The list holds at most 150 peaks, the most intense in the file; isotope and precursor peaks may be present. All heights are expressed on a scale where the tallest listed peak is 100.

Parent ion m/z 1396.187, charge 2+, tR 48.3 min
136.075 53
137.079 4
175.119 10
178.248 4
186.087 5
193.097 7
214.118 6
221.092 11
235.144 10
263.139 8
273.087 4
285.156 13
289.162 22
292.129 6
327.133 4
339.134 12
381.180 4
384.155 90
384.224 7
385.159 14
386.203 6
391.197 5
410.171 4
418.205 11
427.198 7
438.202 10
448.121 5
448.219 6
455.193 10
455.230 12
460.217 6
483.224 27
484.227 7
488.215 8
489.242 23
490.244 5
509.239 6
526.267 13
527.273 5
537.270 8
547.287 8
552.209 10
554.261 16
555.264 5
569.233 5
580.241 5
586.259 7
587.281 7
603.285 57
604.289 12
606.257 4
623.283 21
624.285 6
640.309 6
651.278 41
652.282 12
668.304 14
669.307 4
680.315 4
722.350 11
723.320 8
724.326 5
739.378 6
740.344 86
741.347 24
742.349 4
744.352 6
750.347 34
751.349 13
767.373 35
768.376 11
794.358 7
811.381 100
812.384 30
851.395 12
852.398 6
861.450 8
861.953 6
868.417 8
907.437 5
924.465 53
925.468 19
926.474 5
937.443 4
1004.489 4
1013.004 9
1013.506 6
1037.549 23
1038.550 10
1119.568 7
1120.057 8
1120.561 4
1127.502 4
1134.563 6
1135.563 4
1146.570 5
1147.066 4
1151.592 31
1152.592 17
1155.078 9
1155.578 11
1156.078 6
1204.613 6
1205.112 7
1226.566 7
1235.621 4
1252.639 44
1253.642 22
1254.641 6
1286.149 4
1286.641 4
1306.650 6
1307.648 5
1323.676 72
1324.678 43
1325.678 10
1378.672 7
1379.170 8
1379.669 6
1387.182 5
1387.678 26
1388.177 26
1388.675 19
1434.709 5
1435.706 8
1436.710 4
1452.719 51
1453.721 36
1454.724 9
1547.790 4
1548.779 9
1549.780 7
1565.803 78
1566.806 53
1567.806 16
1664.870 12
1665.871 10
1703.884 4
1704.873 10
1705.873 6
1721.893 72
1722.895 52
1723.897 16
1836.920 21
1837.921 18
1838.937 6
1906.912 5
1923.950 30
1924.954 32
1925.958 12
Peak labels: 175.12 y1 +R, 289.16 y2 +N, 418.21 y3 +E, 489.24 y4 +A, 603.29 y5 +N, 740.34 y6 +H, 811.38 y7 +A, 924.47 y8 +L, 1037.55 y9 +L, 1151.59 y10 +N, 1252.64 y11 +T, 1323.68 y12 +A, 1452.72 y13 +E, 1565.80 y14 +L, 1664.87 y15 +V, 1721.89 y16 +G, 861.45 y16++, 1836.92 y17 +D, 1923.95 y18 +S, 1013.00 y19++ +T, 1119.57 y21++ +NV, 1155.08 y22++ +A, 1204.61 y23++ +V, 1286.15 y24++ +Y, 221.09 b2 +GY, 384.16 b3 +Y, 483.22 b4 +V, 554.26 b5 +A, 668.30 b6 +N, 767.37 b7 +V, 868.42 b8 +T, 1127.50 b11 +SDG, 1226.57 b12 +V, 586.26 y5-NH3, 723.32 y6-NH3, 794.36 y7-NH3, 907.44 y8-NH3, 1134.56 y10-NH3, 1235.62 y11-NH3, 1306.65 y12-NH3, 1434.71 y13-H2O, 1547.79 y14-H2O, 1548.78 y14-NH3, 1703.88 y16-H2O, 1704.87 y16-NH3, 1906.91 y18-NH3, 1004.49 y19-NH3++, 1146.57 y22-NH3++, 651.28 b6-NH3, 750.35 b7-NH3, 851.40 b8-NH3, 937.44 b9-H2O, 193.10 a2, 455.23 a4, 526.27 a5, 640.31 a6, 739.38 a7, 1387.18 prec-H2O++, 1387.68 prec-NH3++, 186.09 AN internal, 214.12 NV internal, 235.14 YV-CO internal, 263.14 YV internal, 285.16 VAN internal, 327.13 YY internal, 384.22 VANV internal, 386.20 ANVT internal, 448.22 YVAN internal, 136.08 Imm-Y, 137.08 Imm-Y M+1, 385.16 b3 M+1, 484.23 b4 M+1, 490.24 y4 M+1, 527.27 a5 M+1, 555.26 b5 M+1, 604.29 y5 M+1, 652.28 b6-NH3 M+1, 669.31 b6 M+1, 724.33 y6-NH3 M+1, 741.35 y6 M+1, 742.35 y6 M+2, 751.35 b7-NH3 M+1, 768.38 b7 M+1, 812.38 y7 M+1, 852.40 b8-NH3 M+1, 861.95 y16++ M+1, 925.47 y8 M+1, 926.47 y8 M+2, 1013.51 y19++ M+1, 1038.55 y9 M+1, 1135.56 y10-NH3 M+1, 1147.07 y22-NH3++ M+1, 1152.59 y10 M+1, 1155.58 y22++ M+1, 1156.08 y22++ M+2, 1205.11 y23++ M+1, 1253.64 y11 M+1, 1254.64 y11 M+2, 1286.64 y24++ M+1, 1307.65 y12-NH3 M+1, 1324.68 y12 M+1, 1325.68 y12 M+2, 1388.18 prec-NH3++ M+1, 1388.68 prec-NH3++ M+2, 1435.71 y13-H2O M+1, 1436.71 y13-H2O M+2, 1453.72 y13 M+1, 1454.72 y13 M+2, 1549.78 y14-NH3 M+1, 1566.81 y14 M+1, 1567.81 y14 M+2, 1665.87 y15 M+1, 1705.87 y16-NH3 M+1, 1722.90 y16 M+1, 1723.90 y16 M+2, 1837.92 y17 M+1, 1838.94 y17 M+2, 1924.95 y18 M+1, 1925.96 y18 M+2
Best candidate: GYYVANVTSDGVLEATNLLAHNAENR
Reliability: very high, 99%
Next best: none found
Mods: none | Formula: C120H187N35O42 | Calculated mass: 2790.3573 Da | Share of listed intensity explained: 91% | Bonds covered: 24 of 25 | Taxon: Prevotella intermedia | Residues whose order the peaks leave open: G1-Y2

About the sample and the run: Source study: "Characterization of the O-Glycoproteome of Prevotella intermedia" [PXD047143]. The sample was obtained from Prevotella intermedia ATCC 25611 = DSM 20706. Recorded for this sample: strain: ATCC 25611. The sample was digested using trypsin. Instrument | Orbitrap Fusion Lumos.